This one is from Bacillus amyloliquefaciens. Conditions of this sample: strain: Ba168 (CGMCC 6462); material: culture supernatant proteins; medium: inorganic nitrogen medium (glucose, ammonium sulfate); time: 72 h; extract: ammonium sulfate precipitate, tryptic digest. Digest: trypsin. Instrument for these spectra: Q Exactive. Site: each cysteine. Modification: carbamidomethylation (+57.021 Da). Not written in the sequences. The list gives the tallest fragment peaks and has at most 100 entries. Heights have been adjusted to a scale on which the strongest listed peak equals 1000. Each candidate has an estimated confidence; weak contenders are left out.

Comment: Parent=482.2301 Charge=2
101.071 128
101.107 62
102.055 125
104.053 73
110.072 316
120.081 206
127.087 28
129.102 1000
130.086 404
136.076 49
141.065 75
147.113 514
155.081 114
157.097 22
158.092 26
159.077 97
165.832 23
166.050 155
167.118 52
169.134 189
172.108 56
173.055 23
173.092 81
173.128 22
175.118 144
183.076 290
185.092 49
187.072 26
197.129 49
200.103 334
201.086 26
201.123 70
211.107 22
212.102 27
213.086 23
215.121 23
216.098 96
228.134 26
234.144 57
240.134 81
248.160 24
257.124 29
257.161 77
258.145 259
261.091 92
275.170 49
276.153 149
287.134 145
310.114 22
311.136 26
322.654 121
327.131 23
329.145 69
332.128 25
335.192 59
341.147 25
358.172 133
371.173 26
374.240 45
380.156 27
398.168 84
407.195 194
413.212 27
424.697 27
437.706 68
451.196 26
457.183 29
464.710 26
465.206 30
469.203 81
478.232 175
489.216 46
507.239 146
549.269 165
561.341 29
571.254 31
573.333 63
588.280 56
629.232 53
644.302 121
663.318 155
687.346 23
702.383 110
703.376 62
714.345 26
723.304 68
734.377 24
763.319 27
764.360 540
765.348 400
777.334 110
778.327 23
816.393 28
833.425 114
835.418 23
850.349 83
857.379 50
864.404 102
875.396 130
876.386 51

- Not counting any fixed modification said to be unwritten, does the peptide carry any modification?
  Modifications to report: none.

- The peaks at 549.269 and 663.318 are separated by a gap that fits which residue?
  Observed difference: 114.049. Matching residue: asparagine (N). Residue mass: 114.043.

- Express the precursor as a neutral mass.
  With 1.00728 as the proton mass, (m/z − 1.00728) × 2 = 962.446 Da.

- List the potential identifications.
  AQTNAAMEK (prob. 99%)

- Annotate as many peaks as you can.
  147.113 -> y1 | 276.153 -> y2 | 407.195 -> y3 | 478.232 -> y4 | 549.269 -> y5 | 663.318 -> y6 | 764.360 -> y7 | 200.103 -> b2 | 129.102 -> y1-H2O | 130.086 -> y1-NH3 | 258.145 -> y2-H2O | 875.396 -> y8-NH3 | 437.706 -> y8-H2O^2+ | 183.076 -> b2-NH3 | 398.168 -> b4-NH3 | 469.203 -> b5-NH3 | 172.108 -> a2 | 257.124 -> int. NAA | 287.134 -> int. TNA | 332.128 -> int. AME | 358.172 -> int. TNAA | 101.071 -> Imm-Q | 101.107 -> Imm-K | 102.055 -> Imm-E | 104.053 -> Imm-M

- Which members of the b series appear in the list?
  b2.